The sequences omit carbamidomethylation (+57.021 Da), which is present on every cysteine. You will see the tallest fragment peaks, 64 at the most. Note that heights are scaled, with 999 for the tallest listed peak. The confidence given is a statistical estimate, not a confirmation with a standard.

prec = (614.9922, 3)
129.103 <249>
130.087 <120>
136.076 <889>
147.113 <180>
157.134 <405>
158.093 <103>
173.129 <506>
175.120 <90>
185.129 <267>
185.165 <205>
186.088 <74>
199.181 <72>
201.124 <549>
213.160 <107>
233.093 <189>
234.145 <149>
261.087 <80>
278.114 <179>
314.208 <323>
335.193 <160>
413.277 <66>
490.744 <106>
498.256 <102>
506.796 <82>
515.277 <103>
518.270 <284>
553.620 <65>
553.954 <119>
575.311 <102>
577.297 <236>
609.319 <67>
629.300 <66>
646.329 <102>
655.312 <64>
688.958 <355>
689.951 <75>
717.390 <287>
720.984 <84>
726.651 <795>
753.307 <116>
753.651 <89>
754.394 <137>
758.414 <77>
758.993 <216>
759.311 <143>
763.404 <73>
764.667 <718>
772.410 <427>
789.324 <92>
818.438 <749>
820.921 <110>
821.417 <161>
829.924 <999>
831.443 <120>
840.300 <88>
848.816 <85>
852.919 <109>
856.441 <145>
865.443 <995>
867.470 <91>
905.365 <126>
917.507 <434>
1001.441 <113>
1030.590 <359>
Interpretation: IADGTVKREDIFYTSK
Confidence in the match: confident
Modifications: none; Molecular formula: C82H131N21O27; Theoretical neutral mass: 1841.9523 Da; Matched intensity: 41%; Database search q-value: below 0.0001; Protein: Estradiol 17 beta-dehydrogenase 5 (Akr1c6, P70694); Location: 69-84; Organism: Mus musculus; Residues the ladder does not order: G4-D10, I11-F12
Fragment matches: y1-H2O (129.103) | y1-NH3 (130.087) | imm Y (136.076) | y1 (147.113) | a2 (157.134) | b2 (185.129) | y2 (234.145) | y3 (335.193) | y4 (498.256) | y13^3 (515.277) | y14^3 (553.620) | y14^3 13C (553.954) | y15^3 (577.297) | precursor-NH3^3 (609.319) | y6 (758.414) | y13-H2O^2 (763.404) | y13^2 (772.410) | y14-H2O^2 (820.921) | y14-NH3^2 (821.417) | y14^2 (829.924) | y15-H2O^2 (856.441) | y15^2 (865.443)
Probable co-eluting peptide: TVIVTGANTGIGK/2 at m/z 615.86, with b2 (201.124) | b3 (314.208) | b4 (413.277) | y8 (717.390) | y9 (818.438) | y10 (917.507) | y11 (1030.590)

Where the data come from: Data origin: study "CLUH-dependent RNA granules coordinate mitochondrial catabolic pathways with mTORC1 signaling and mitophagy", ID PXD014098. Sample: Mus musculus. Conditions of this sample: material: primary hepatocytes; genotype: liver-specific Cluh knockout. Proteolysis: trypsin. Mass spectrometer Q Exactive, fragmentation HCD.